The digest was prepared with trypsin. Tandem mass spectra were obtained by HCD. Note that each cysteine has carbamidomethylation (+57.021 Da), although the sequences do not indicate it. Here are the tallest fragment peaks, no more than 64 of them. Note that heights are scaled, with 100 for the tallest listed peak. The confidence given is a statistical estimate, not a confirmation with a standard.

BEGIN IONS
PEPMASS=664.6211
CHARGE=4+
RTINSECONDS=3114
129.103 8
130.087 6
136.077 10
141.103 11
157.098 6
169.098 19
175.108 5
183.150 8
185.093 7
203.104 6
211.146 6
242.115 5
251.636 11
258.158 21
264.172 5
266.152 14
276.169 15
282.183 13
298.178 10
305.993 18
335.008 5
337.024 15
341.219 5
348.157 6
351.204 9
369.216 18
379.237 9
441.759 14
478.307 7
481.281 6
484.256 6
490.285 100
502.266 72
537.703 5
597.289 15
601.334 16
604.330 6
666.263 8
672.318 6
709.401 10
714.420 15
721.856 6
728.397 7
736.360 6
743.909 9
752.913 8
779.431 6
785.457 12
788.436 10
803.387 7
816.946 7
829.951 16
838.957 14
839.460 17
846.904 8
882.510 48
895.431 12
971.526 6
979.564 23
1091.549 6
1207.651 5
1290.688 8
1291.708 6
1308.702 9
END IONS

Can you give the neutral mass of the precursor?
2654.455 Da, i.e. (m/z − 1.00728) × 4.

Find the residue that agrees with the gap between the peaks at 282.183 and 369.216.
Here the gap is 87.033, a match for serine (S) with its residue mass of 87.032.

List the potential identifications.
APLSPSLNSRPSPISATPPALVPETR (99%)

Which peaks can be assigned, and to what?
[(276.169, "y2"), (502.266, "y4"), (251.636, "y4++"), (601.334, "y5"), (714.420, "y6"), (785.457, "y7"), (882.510, "y8"), (441.759, "y8++"), (979.564, "y9"), (490.285, "y9++"), (169.098, "b2"), (282.183, "b3"), (369.216, "b4"), (1207.651, "b12"), (604.330, "b12++"), (709.401, "b14++"), (752.913, "b15++"), (788.436, "b16++"), (838.957, "b17++"), (971.526, "b20++"), (258.158, "y2-H2O"), (484.256, "y4-H2O"), (481.281, "y9-H2O++"), (264.172, "b3-H2O"), (351.204, "b4-H2O"), (743.909, "b15-H2O++"), (779.431, "b16-H2O++"), (829.951, "b17-H2O++"), (141.103, "a2"), (341.219, "a4"), (157.098, "int(SP-CO)"), (183.150, "int(PL-CO)"), (185.093, "int(SP)"), (211.146, "int(PL)"), (266.152, "int(PPA)"), (298.178, "int(PLS)"), (379.237, "int(PPAL)"), (478.307, "int(PPALV)"), (839.460, "b17++ 13C")]

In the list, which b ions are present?
b2, b3, b4, b12, b14, b15, b16, b17 and b20.

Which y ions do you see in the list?
y2, y4, y5, y6, y7, y8 and y9.